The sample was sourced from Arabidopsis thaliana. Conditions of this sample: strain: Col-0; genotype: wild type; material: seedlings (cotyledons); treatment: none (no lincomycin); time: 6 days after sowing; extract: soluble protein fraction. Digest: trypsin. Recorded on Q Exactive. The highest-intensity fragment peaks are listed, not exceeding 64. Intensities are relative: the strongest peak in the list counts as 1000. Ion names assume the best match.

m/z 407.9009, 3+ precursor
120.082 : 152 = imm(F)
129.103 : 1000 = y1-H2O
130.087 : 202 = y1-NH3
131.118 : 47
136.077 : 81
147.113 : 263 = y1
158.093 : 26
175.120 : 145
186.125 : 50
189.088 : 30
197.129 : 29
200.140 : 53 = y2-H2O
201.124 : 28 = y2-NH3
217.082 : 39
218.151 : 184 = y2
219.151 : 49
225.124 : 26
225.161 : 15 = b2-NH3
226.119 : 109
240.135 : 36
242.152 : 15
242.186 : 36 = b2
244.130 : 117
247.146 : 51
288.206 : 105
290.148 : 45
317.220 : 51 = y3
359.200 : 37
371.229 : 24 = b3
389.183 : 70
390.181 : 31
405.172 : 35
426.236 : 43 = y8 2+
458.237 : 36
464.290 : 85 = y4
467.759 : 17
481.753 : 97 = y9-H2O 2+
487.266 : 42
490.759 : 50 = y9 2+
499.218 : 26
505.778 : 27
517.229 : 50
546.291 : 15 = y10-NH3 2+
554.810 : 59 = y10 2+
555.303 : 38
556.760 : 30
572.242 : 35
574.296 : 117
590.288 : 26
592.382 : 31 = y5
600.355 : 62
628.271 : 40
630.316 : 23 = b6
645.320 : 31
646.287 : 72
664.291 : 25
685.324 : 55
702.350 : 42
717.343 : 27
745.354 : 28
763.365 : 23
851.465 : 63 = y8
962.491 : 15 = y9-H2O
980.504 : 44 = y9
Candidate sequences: {"LKEGSDKFVAK": 0.99}
Monoisotopic mass: 1220.6765 Da
Share of listed intensity explained: 56%
Bonds covered: 8 of 10
Neutral mass: 1220.681 Da